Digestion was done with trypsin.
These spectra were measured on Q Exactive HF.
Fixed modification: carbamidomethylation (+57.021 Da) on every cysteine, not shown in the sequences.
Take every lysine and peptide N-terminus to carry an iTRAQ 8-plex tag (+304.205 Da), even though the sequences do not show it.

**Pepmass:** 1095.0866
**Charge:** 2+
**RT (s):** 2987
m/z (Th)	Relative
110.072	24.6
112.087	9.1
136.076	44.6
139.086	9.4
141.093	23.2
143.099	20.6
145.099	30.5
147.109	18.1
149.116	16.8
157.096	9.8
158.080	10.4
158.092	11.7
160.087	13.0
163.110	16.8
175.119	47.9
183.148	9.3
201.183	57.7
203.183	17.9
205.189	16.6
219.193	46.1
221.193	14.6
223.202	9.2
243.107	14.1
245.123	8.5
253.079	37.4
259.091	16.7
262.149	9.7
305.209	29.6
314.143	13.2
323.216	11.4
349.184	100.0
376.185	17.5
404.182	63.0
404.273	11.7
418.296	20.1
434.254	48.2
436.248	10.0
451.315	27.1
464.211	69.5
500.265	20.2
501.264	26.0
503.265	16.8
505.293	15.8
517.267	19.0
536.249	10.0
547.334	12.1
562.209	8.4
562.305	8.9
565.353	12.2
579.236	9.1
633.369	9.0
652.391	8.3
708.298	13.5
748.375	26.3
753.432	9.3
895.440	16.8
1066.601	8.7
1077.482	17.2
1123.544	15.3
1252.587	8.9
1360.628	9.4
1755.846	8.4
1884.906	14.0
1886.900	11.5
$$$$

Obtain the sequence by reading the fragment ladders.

The precursor ion at m/z 1095.0866 carries charge 2+, so its neutral mass is 2188.159 Da.

Start at 19.018 (water plus a proton) and follow the y series from the C-terminus:
y1 451.315: +432.297 = K(+304.21)
y(n) 565.353: +114.038 = maybe N, or G + G
y(n) 652.391: +87.038 = S
y(n) 753.432: +101.041 = T
y(n) 1066.601: +313.169 = an unread stretch
Spacing between the final y ion and MH+: 1122.56 = an unread stretch

b ions read from the N-terminal end; the starting point is a proton (1.007):
b1 434.254: +433.247 = E with the terminal +304.21
b2 505.293: +71.039 = A
b3 562.305: +57.012 = G
b(n) 748.375: +186.070 = a mass that would fit W, or A + D, or E + G
b(n) 895.440: +147.065 = F
b(n) 1123.544: +228.104 = a mass that would fit D + L/I, or E + V, or M + P, or N + N
b(n) 1252.587: +129.043 = E

From b 1252.587, y 753.432 and the neutral mass: 184.15 = an unread stretch

What the steps support is EAG<gap 186.070>F<gap 228.104>E<gap 184.15>TS<gap 114.038>K; they leave the rest open.

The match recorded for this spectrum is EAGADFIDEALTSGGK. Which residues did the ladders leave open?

- AD: calculated 186.064, observed 186.070
- ID: calculated 228.111, observed 228.104
- AL: calculated 184.121, observed 184.15
- GG: calculated 114.043, observed 114.038
Peptide mass: 2188.147 Da (calculated).

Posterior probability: 99%
Matched peaks:
305.21 tag ion
434.25 b1
451.32 y1
505.29 b2
562.31 b3
565.35 y3
652.39 y4
748.38 b5
753.43 y5
895.44 b6
1066.60 y8
1123.54 b8
1252.59 b9